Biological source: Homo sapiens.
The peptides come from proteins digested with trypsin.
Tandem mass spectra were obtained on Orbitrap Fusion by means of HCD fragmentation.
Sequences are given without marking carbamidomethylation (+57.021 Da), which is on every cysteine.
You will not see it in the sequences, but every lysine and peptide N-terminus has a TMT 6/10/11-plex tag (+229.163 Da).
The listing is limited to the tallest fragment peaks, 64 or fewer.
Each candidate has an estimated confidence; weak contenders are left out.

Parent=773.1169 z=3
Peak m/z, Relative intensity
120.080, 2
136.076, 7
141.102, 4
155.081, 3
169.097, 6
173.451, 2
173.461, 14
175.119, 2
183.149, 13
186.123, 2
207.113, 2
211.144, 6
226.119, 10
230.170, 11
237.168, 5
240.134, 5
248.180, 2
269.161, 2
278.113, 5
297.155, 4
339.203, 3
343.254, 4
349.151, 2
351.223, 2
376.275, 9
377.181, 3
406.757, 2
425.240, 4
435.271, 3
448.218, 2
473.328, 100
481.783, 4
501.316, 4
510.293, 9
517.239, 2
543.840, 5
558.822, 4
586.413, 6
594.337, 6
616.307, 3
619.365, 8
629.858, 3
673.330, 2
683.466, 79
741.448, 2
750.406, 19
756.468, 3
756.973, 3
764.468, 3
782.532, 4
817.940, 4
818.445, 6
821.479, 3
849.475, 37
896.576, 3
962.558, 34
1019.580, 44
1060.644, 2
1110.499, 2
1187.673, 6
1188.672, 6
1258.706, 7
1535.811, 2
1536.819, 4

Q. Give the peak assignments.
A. immonium F at 120.080, immonium Y at 136.076, PA-28 internal at 141.102, GP internal at 155.081, PA internal at 169.097, PL-28 internal at 183.149, PL internal at 211.144, GPA internal at 226.119, intact tag at 230.170, y2(2+) at 237.168, PAA internal at 240.134, YN internal at 278.113, GPAA internal at 297.155, LGPA internal at 339.203, b1 at 343.254, AYN internal at 349.151, y1 at 376.275, YNV internal at 377.181, AYNV internal at 448.218, y2 at 473.328, PAAYN internal at 517.239, y3 at 586.413, PAAYNV internal at 616.307, b3 at 619.365, y4 at 683.466, b4 at 750.406, y5 at 782.532, a5 at 821.479, b5 at 849.475, y6 at 896.576, b6 at 962.558, b7 at 1019.580, b9 at 1187.673, b9 iso1 at 1188.672, b10 at 1258.706, b12 at 1535.811, b12 iso1 at 1536.819

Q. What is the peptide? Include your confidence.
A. LFEMVLGPAAYNVPLPK
ID confidence: high

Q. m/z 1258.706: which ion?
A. Ion b10 is the peak at m/z 1258.706: the first 10 residues (LFEMVLGPAA), charge 1+.